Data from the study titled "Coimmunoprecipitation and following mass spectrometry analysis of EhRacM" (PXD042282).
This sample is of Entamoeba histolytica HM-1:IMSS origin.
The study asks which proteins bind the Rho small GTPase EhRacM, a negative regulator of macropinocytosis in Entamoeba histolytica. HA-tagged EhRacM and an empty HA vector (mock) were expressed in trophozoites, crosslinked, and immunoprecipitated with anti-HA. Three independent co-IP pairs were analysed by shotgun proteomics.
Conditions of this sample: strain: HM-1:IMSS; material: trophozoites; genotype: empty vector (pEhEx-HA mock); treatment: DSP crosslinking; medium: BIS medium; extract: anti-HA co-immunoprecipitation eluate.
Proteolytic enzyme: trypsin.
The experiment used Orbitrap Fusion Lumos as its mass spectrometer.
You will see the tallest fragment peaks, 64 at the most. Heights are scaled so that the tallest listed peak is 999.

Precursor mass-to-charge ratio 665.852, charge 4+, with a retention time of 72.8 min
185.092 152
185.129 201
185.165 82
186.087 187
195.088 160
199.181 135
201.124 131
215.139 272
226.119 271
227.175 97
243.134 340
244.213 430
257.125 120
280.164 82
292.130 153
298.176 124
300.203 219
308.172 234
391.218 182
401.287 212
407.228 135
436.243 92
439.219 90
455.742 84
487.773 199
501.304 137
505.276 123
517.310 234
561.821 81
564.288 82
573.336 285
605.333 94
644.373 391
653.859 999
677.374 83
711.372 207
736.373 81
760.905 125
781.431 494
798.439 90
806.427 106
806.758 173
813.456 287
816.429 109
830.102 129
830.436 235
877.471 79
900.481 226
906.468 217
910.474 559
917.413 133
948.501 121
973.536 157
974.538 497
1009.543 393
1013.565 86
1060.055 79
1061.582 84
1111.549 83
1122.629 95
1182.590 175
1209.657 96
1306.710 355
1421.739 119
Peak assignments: 401.29 = y3+ +ILR, 573.34 = y5+ +GD, 644.37 = y6+ +A, 781.43 = y7+ +H, 391.22 = y7++, 910.47 = y8+ +E, 455.74 = y8++, 1009.54 = y9+ +V, 505.28 = y9++, 1122.63 = y10+ +L, 561.82 = y10++, 1209.66 = y11+ +S, 605.33 = y11++, 1306.71 = y12+ +P, 653.86 = y12++, 436.24 = y12+++, 1421.74 = y13+ +D, 711.37 = y13++, 760.91 = y14++ +V, 906.47 = y16++ +YQ, 1060.06 = y19++ +GHI, 806.43 = y22+++ +NAI, 830.10 = y23+++ +A, 736.37 = b8+, 816.43 = y15-NH3++, 226.12 = b3-H2O+, 185.09 = internal PS, 185.13 = internal AI, 186.09 = internal AN, 195.09 = internal GH, 199.18 = internal IL-CO, 201.12 = internal SL, 227.18 = internal IL, 257.13 = internal ANA, 280.16 = internal PSL-H2O, 292.13 = internal YQ, 298.18 = internal PSL, 308.17 = internal IGH, 806.76 = y22+++ iso1, 830.44 = y23+++ iso1
ID: ATANAIGHIYQVDPSLVEHAGDILR (near certain)
Modifications: none; Explained intensity: 65%; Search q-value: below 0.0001; Protein: Coatomer subunit beta (EHI_088220, A0A8U0WPB4); Organism: Entamoeba histolytica